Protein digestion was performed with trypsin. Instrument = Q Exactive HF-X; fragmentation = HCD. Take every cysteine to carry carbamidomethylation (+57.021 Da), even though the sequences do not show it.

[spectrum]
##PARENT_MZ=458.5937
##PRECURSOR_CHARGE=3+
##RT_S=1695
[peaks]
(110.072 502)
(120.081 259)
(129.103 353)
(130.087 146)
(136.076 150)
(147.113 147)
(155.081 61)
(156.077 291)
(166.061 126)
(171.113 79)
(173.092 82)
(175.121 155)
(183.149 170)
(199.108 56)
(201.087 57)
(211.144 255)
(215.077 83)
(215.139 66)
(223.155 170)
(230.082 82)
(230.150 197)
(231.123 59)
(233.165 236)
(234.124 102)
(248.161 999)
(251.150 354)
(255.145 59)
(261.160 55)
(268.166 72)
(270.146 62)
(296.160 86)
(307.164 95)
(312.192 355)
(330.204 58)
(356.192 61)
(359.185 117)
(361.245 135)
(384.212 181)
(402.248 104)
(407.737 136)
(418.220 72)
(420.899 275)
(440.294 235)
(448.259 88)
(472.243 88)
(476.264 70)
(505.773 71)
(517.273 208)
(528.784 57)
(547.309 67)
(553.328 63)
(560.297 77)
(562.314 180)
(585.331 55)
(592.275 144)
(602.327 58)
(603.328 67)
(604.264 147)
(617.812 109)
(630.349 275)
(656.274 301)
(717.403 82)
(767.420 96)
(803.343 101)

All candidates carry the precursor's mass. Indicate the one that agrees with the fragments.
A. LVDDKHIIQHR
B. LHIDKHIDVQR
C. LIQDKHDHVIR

B; LHIDKHIDVQR.

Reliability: near certain, 99%
Fragment matches:
ion	m/z
H immonium	110.072
y(1)	175.121
a(2)	223.155
b(2)	251.150
y(6)²⁺	384.212
y(3)	402.248
y(10)³⁺	420.899
y(7)²⁺	448.259
y(8)²⁺	505.773
y(4)	517.273
y(9)²⁺	562.314
y(6)	767.420